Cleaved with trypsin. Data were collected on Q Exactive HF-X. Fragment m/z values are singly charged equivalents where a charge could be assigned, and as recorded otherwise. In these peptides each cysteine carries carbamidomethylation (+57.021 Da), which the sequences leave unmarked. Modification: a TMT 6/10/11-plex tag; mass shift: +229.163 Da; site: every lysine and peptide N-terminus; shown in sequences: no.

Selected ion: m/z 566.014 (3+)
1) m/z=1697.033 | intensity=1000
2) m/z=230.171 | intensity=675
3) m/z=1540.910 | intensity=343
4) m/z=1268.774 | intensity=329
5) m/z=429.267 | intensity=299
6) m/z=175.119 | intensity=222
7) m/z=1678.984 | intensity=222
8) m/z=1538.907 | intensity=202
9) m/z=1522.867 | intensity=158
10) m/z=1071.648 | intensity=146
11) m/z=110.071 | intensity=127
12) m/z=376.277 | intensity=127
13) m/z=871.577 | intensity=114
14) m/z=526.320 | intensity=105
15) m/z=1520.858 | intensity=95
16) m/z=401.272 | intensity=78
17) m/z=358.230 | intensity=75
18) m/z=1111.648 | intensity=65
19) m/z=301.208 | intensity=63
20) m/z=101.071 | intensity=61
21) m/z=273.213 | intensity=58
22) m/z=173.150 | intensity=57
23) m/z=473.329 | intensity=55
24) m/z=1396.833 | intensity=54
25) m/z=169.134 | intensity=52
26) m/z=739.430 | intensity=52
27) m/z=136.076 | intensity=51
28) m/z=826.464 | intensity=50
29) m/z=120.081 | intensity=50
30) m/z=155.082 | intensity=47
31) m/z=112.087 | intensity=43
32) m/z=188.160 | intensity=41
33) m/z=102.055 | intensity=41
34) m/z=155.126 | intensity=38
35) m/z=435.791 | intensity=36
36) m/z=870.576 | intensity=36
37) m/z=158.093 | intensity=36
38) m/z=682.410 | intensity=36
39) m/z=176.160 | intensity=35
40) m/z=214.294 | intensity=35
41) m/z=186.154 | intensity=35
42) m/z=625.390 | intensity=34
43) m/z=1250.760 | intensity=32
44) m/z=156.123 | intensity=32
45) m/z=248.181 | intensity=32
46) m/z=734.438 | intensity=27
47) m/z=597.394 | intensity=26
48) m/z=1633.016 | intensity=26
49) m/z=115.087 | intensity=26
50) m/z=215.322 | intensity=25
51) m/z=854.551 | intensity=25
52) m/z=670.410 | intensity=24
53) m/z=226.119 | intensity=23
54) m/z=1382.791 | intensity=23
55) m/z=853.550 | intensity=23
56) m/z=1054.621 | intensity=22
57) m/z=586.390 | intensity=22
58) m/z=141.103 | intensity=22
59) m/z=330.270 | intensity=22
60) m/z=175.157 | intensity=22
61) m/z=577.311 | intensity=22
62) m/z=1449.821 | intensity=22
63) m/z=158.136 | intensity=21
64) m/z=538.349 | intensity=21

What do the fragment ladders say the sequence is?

The precursor at m/z 566.014 with charge 3+ has a neutral mass of 1695.020 Da.

y ladder from the C-terminus, baseline water + proton = 19.018:
y1 175.119: +156.101 = R
y? 870.576: +695.457 = an unassigned stretch
y? 1071.648: +201.072 = maybe N + S; order not shown
From: last y ion; to: whole peptide (MH+); difference: 624.38 = an unassigned stretch

We read the b series from the N-terminus, starting from a proton (1.007):
b1 301.208: +300.201 = A with the terminal +229.16
b2 358.230: +57.022 = G
b3 429.267: +71.037 = A
b4 526.320: +97.053 = P
b5 625.390: +99.070 = V
b6 682.410: +57.020 = G
b7 739.430: +57.020 = G
b8 826.464: +87.034 = S

Combined: AGAPVGGS[gap 695.457]R. These steps give only the mass of each gap.

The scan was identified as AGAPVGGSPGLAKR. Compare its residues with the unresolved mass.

695.457 = PGLAK[+229.1629] (calculated 695.453)
Calculated mass 1695.020 Da; observed 1695.020 Da.

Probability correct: 0.99
Fragment annotation: 175.119 y(1) +R, 870.576 y(6), 435.791 y(6)^2+, 1071.648 y(9) +GGS, 301.208 b(1) +A, 358.230 b(2) +G, 429.267 b(3) +A, 526.320 b(4) +P, 625.390 b(5) +V, 682.410 b(6) +G, 739.430 b(7) +G, 826.464 b(8) +S, 158.093 y(1)-NH3, 586.390 y(3)-NH3, 853.550 y(6)-NH3, 1054.621 y(9)-NH3, 273.213 a(1), 401.272 a(3), 597.394 a(5), 226.119 int. GAP, 112.087 imm. R-NH3, 230.171 tag ion, 854.551 y(6)-NH3 iso1